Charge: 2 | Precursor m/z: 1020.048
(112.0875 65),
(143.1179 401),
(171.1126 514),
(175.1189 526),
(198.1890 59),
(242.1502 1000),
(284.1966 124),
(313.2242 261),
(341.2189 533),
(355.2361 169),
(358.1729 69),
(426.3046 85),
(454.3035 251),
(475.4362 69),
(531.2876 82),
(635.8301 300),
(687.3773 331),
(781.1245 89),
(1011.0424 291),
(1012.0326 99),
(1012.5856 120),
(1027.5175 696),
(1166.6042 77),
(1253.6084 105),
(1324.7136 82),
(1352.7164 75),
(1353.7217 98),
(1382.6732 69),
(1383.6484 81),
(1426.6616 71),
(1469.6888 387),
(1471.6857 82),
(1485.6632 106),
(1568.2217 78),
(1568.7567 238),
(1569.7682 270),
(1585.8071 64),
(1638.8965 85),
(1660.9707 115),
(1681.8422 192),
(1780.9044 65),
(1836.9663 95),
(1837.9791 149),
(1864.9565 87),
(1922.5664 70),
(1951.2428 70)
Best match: AVAVLVSESRPGGEGVGVAER (prob. 90%)
PTMs: none
Monoisotopic mass: 2038.0807 Da
Backbone bonds with an ion: 9 of 20
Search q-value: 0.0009
Termini: one end was not made by the enzyme
Order not shown by the fragments: A1-V2, V6-E8, S9-R10, P11-E14, G15-V16, G17-E20
Labelled peaks: 112.09 (R-17 immonium), 143.12 (a2), 171.11 (b2), 175.12 (y1), 242.15 (b3), 284.20 (internal AVL), 313.22 (a4), 341.22 (b4), 358.17 (y3-17), 426.30 (a5), 454.30 (b5), 531.29 (y5), 635.83 (y13^2), 687.38 (y7), 1011.04 (precursor-18^2), 1012.59 (b10), 1027.52 (y11), 1166.60 (y12-17), 1352.72 (b14), 1353.72 (b14 13C), 1382.67 (y14-17), 1469.69 (y15-17), 1568.76 (y16-17), 1569.77 (y16-17 13C), 1585.81 (y16), 1681.84 (y17-17), 1780.90 (y18-17)

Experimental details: Species of origin: Haloferax volcanii. Conditions of this sample: material: cytoplasmic extract, nickel affinity eluate; extract: His6-tag co-affinity isolation, tryptic digest. Proteins were digested with trypsin. Spectra were acquired by HCD fragmentation; the instrument was LTQ Orbitrap Velos.